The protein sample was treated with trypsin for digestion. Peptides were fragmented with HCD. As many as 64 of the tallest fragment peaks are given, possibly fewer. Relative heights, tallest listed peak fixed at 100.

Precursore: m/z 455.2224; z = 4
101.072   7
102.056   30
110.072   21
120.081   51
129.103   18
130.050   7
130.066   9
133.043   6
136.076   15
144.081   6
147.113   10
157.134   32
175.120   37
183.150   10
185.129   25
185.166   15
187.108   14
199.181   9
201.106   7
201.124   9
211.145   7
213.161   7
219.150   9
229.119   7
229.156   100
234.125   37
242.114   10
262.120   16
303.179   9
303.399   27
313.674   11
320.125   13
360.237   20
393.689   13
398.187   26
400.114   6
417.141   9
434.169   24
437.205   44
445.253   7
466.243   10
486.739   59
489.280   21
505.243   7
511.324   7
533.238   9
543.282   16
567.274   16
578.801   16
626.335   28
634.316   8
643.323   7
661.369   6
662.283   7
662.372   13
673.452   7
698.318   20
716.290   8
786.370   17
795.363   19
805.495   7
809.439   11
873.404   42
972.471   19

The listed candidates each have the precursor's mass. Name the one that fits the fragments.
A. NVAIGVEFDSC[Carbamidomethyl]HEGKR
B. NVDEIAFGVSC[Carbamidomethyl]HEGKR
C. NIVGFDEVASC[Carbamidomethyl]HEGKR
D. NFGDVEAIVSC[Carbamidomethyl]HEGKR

Best fit: D
b and y ions matched: 9 for A, 11 for B, 9 for C and 18 for D.

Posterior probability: 99%
Peaks accounted for:
m/z 102.056: immonium E
m/z 110.072: immonium H
m/z 120.081: immonium F
m/z 133.043: immonium C(cam)
m/z 157.134: internal AI-CO
m/z 175.120: y1
m/z 185.129: internal AI
m/z 185.166: internal IV-CO
m/z 187.108: internal VS
m/z 201.124: internal VE-CO
m/z 213.161: internal IV
m/z 229.119: internal VE
m/z 234.125: a2
m/z 262.120: b2
m/z 313.674: y5 2+
m/z 320.125: internal FGD
m/z 360.237: y3
m/z 393.689: y6 2+
m/z 417.141: b4-NH3
m/z 434.169: b4
m/z 437.205: y7 2+
m/z 486.739: y8 2+
m/z 489.280: y4
m/z 505.243: a5
m/z 533.238: b5
m/z 543.282: y9 2+
m/z 578.801: y10 2+
m/z 626.335: y5
m/z 634.316: y11-H2O 2+
m/z 643.323: y11 2+
m/z 662.283: b6
m/z 716.290: b7-NH3
m/z 786.370: y6
m/z 873.404: y7
m/z 972.471: y8